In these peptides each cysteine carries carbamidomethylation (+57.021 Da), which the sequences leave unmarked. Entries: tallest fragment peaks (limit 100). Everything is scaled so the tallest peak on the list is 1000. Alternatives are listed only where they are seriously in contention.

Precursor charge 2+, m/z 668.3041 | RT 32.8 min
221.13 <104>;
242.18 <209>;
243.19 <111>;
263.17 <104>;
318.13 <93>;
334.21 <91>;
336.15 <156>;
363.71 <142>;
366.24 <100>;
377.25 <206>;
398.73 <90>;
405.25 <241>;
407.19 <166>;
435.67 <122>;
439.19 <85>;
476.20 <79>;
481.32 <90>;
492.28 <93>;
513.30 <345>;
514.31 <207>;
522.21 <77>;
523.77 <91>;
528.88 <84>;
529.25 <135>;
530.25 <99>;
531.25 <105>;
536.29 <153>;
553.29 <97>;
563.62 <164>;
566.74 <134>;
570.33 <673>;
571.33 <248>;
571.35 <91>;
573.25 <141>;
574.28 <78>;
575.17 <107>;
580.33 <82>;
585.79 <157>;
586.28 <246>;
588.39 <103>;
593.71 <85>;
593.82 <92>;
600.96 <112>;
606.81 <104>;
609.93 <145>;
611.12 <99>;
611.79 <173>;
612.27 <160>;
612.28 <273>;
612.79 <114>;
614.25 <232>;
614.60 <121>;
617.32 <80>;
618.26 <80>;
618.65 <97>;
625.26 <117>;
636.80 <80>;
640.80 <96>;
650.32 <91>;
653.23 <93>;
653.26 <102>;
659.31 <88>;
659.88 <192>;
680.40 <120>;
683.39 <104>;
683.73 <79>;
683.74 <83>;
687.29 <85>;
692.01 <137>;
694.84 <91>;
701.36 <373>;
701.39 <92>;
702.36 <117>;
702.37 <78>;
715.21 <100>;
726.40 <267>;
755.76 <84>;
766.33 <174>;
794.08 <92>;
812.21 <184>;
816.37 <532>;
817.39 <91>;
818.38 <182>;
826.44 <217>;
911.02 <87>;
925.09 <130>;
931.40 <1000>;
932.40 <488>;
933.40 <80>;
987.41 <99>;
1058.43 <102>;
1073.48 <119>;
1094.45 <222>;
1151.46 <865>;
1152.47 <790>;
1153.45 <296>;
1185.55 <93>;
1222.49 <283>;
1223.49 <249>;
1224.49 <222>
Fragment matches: {"513.30": "y4", "570.33": "y5 +G", "701.36": "y6 +M", "816.37": "y7 +D", "931.40": "y8 +D", "1094.45": "y9 +Y", "1151.46": "y10 +G", "1222.49": "y11 +A", "611.79": "y11²⁺", "242.18": "b3 +IAG", "405.25": "b4 +Y", "766.33": "b7 +DDM", "377.25": "a4", "492.28": "a5", "659.31": "precursor-H2O²⁺", "571.33": "y5 M+1", "817.39": "y7 M+1", "932.40": "y8 M+1", "1152.47": "y10 M+1", "1223.49": "y11 M+1"}
Proposed peptide: IAGYDDMGPHIF
How sure: 99%
PTMs: none
Calculated monoisotopic mass: 1334.5965 Da
Precursor error: -2.2 ppm
Intensity explained: 43%
Backbone bonds with an ion: 8 of 11
Order not shown by the fragments: P9-F12

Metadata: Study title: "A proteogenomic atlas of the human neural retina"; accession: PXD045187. Species: Homo sapiens. The protein sample was treated with chymotrypsin for digestion. The mass spectrometer used for acquisition was timsTOF Pro 2. Expect fragment mass errors of up to 0.5 m/z.